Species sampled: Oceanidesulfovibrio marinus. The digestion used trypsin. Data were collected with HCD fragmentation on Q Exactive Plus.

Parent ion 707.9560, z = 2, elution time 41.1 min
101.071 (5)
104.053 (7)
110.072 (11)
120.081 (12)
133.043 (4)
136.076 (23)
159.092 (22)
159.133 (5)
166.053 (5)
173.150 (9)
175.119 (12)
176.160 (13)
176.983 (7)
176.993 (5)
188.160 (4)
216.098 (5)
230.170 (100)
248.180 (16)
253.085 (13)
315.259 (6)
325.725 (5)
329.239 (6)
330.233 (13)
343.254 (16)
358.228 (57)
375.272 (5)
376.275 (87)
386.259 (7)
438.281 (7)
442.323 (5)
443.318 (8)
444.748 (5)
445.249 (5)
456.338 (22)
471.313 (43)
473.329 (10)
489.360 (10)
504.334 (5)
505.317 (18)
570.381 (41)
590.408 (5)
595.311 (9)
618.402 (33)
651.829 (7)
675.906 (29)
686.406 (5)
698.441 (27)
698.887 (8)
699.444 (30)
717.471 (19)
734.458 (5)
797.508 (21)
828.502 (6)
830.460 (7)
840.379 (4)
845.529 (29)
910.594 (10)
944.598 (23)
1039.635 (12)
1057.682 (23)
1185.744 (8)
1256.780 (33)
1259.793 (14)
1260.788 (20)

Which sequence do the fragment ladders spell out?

Charge 2+ and m/z 707.9560 put the neutral mass of the precursor at 1413.897 Da.

y ladder, read from the C-terminal end, beginning with water plus a proton (19.018):
y1 376.275: +357.257 = K(+229.16)
y2 505.317: +129.042 = E
y3 618.402: +113.085 = L/I
y4 717.471: +99.069 = V
y5 845.529: +128.058 = Q
y6 944.598: +99.069 = V
y7 1057.682: +113.084 = L/I
Taking the last y ion from MH+ leaves 357.22 = Q with the terminal +229.16

b series from the N-terminal end, starting value H+ (1.007):
b1 358.228: +357.221 = Q with the terminal +229.16
b2 471.313: +113.085 = L/I
b3 570.381: +99.068 = V
b4 698.441: +128.060 = Q
b5 797.508: +99.067 = V
b6 910.594: +113.086 = L/I
b7 1039.635: +129.041 = E
The gap from the last b ion to the whole peptide (MH+, less water) is 357.26, which corresponds to K(+229.16)

Peptide matched to the spectrum: (tmt)-QLVQVLEK(tmt), computed mass 1413.896 Da. The ladders do not distinguish L from I.

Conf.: 99%
Interpreted peaks:
mz,ion
376.275,y1
505.317,y2
618.402,y3
717.471,y4
845.529,y5
944.598,y6
1057.682,y7
358.228,b1
471.313,b2
570.381,b3
698.441,b4
797.508,b5
910.594,b6
1039.635,b7
828.502,y5-NH3
330.233,a1
443.318,a2
699.444,prec-NH3²⁺
101.071,imm Q
230.170,whole tag